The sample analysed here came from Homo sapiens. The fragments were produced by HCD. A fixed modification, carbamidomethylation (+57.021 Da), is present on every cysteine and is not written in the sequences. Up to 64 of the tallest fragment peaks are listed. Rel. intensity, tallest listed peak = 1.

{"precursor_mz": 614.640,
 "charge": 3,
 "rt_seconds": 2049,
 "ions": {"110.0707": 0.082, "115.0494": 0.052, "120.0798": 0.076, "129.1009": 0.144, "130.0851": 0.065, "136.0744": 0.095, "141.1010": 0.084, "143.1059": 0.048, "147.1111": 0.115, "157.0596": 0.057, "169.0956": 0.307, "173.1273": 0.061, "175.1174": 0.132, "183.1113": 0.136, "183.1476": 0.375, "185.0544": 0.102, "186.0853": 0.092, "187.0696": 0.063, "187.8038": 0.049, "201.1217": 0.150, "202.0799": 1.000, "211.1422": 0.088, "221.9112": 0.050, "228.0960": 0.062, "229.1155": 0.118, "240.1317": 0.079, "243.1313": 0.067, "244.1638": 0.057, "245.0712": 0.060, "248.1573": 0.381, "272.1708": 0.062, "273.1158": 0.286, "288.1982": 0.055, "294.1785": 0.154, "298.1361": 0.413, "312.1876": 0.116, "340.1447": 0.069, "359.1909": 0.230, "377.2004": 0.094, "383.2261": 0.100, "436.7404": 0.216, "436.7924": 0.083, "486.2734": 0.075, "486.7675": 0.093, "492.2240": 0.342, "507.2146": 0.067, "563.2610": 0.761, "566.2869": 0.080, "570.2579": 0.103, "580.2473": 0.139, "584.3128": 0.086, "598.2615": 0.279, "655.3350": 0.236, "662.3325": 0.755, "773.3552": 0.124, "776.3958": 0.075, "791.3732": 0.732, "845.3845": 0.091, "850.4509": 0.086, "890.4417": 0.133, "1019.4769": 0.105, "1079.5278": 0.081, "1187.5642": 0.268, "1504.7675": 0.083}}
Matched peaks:
b2 202.0799
y5 563.2610
y6 662.3325
y7 791.3732
internal PAE 298.1361
y2 248.1573
internal PI-CO 183.1476
y4 492.2240
internal AP 169.0956
b3 273.1158
y11 1187.5642
b7 655.3350
y3-H2O 359.1909
internal PIT-H2O 294.1785
internal EV-CO 201.1217
y1-H2O 129.1009
y8 890.4417
y7-H2O 773.3552
internal EV 229.1155
internal PIT 312.1876
y1 147.1111
y9 1019.4769
b2-NH3 185.0544
internal APIT 383.2261
y3 377.2004
internal NA 186.0853
internal PI 211.1422
internal AP-CO 141.1010
b6-H2O 566.2869
internal APA 240.1317
y15-H2O++ 776.3958
y1-NH3 130.0851
internal AD 187.0696
Call: SNAPITAPAEVEVADETK (confident)
Calculated monoisotopic mass: 1840.9054 Da; Backbone bonds with an ion: 12 of 17; Protein match: Casein kinase I isoform gamma-2 (CSNK1G2, P78368); Residues: 381-398